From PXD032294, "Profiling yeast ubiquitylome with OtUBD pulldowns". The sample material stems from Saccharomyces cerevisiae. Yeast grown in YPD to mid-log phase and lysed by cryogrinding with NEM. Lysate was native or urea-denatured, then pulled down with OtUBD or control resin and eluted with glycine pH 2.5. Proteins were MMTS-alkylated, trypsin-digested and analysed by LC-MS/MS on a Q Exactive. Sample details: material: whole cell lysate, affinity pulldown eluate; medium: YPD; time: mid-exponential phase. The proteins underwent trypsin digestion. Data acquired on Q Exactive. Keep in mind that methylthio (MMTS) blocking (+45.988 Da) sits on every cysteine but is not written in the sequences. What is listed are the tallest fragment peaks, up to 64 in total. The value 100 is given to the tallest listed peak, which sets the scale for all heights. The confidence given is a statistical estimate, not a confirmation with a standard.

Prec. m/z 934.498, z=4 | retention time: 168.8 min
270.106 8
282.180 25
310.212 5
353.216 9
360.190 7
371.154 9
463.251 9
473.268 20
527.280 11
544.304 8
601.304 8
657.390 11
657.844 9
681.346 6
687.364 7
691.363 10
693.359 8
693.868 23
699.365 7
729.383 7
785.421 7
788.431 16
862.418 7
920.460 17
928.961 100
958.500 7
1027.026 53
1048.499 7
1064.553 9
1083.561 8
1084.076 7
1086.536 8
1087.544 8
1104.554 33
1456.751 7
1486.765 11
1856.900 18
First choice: VADQIATYLEPLAALLPVPGDTPLDINKDEVTTNK - fairly high, 90%
Formula: C167H272N40O56
Explained intensity: 73%
Bonds covered: 11 of 34
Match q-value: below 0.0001
Source protein: Phosphatidylinositol 4-kinase STT4 (STT4, P37297)
Location: 661-695
Protein's organism: Saccharomyces cerevisiae
Order taken from the database: V1-I5, A6-T7, L9-E10, P11-A14, P17-V18, P19-T22, P23-D29, E30-V31, T32-K35
Assigned peaks:
mz,ion
270.106,int. PGD
282.180,int. PLA
310.212,int. LPV
353.216,int. PLAA
371.154,int. PGDT
463.251,y4
527.280,b5
544.304,y5-H2O
681.346,b7-H2O
691.363,y6
699.365,b7
862.418,b8
920.460,y17-NH3²⁺
928.961,y17²⁺
958.500,b9-NH3
1027.026,y19²⁺
1083.561,y20²⁺
1086.536,b10-H2O
1087.544,b10-NH3
1104.554,b10
1456.751,b14
1486.765,y13
1856.900,y17